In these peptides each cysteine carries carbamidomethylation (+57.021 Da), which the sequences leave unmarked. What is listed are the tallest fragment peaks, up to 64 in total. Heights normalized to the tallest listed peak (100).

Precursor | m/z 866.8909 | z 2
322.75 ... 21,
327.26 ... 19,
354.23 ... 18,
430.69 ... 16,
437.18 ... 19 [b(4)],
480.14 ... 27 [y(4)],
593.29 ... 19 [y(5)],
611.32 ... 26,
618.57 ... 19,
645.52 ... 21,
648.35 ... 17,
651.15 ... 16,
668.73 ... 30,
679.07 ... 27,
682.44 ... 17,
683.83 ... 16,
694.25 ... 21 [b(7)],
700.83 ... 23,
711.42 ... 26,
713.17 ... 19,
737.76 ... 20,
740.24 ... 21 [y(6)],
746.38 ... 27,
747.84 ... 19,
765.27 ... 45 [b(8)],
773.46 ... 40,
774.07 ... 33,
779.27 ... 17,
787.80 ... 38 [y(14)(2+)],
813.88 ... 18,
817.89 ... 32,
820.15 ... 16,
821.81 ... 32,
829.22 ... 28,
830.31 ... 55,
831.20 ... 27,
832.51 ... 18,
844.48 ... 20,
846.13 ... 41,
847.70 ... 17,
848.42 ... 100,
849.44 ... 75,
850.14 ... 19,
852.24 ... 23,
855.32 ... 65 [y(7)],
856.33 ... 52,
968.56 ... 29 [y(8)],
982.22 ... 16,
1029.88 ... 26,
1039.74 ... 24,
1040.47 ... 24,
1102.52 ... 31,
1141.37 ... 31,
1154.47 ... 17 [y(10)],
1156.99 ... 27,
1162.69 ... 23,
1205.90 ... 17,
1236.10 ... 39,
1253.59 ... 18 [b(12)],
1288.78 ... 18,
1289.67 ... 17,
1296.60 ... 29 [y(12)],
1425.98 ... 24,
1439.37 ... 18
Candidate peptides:
1) SAYDAADALDFIAM[+15.9949]DK | 0.99
Modifications: oxidation on M14
Calculated mass: 1731.7662 Da
Intensity explained: 20%
Taxon: Ceratopteris richardii
Observed mass: 1731.767 Da
Order taken from the database: S1-A2, Y3-D4, A13-K16

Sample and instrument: Sample species: Ceratopteris richardii. Sample conditions: run type: fraction series; material: frond extract; extract: native extract, size exclusion chromatography. Peptides were produced with trypsin as the protease. Spectra from Orbitrap Fusion. MS2 resolution: low (0.5 m/z tolerance).